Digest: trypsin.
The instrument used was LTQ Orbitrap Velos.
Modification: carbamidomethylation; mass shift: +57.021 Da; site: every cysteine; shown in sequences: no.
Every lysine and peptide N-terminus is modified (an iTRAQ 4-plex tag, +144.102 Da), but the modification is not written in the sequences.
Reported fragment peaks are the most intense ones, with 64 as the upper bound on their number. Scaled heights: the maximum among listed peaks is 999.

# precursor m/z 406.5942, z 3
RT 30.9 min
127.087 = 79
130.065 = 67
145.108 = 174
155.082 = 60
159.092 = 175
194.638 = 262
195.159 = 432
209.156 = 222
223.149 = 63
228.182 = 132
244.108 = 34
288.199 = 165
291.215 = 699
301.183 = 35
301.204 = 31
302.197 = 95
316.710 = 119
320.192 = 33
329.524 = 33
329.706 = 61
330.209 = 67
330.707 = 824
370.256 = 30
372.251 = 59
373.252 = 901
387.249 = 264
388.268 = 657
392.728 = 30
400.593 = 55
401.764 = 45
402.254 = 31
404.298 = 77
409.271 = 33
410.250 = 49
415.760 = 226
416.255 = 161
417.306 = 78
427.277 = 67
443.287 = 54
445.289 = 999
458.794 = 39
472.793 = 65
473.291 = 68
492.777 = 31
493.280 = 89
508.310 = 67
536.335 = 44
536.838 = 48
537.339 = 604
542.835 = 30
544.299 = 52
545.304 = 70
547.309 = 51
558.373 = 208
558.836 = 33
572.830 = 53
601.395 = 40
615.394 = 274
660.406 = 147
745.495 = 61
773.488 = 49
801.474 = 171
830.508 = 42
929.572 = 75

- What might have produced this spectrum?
  1) KWGLGPK | secure

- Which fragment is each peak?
  291.215 [y_1], 388.268 [y_2], 194.638 [y_2++], 445.289 [y_3], 223.149 [y_3++], 558.373 [y_4], 615.394 [y_5], 801.474 [y_6], 417.306 [b_1], 209.156 [b_1++], 302.197 [b_2++], 660.406 [b_3], 330.707 [b_3++], 773.488 [b_4], 387.249 [b_4++], 830.508 [b_5], 415.760 [b_5++], 370.256 [y_2-H2O], 427.277 [y_3-H2O], 392.728 [y_6-NH3++], 745.495 [a_4], 400.593 [parent-H2O+++], 127.087 [internal GP-CO], 155.082 [internal GP], 244.108 [internal WG], 159.092 [imm(W)], 145.108 [whole tag]

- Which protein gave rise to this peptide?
  H/ACA ribonucleoprotein complex subunit DKC1 (DKC1, O60832), residues 379 to 385.